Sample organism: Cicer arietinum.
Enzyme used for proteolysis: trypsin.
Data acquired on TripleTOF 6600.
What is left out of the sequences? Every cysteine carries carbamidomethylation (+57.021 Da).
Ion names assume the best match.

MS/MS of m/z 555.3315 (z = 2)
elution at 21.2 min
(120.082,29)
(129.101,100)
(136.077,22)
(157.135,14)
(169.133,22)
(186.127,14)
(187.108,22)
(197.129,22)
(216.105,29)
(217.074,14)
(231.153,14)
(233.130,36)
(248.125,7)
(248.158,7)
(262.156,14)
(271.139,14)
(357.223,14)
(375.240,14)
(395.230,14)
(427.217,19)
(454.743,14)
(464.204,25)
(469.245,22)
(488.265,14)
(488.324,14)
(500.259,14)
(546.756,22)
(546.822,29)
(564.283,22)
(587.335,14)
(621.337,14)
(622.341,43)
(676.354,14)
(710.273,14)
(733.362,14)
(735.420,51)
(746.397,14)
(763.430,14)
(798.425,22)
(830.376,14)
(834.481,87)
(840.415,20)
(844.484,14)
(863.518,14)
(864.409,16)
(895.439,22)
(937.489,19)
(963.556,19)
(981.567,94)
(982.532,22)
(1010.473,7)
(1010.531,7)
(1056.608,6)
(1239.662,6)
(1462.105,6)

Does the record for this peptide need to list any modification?
Negative.

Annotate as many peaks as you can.
y2 at 248.158, y6 at 622.341, y7 at 735.420, y8 at 834.481, y9 at 981.567, b3 at 375.240, b4 at 488.324, b7 at 763.430, b9 at 963.556, y1-H2O at 129.101, b3-H2O at 357.223, b7-NH3 at 746.397, b8-H2O at 844.484, precursor-NH3++ at 546.822, immonium F at 120.082

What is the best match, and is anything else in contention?
- KFVLSSTVTK, 0.99

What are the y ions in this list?
y2, y6, y7, y8 and y9.

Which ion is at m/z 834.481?
The annotation at m/z 834.481 is y8, which stands for the last 8 residues (VLSSTVTK), charge 1+.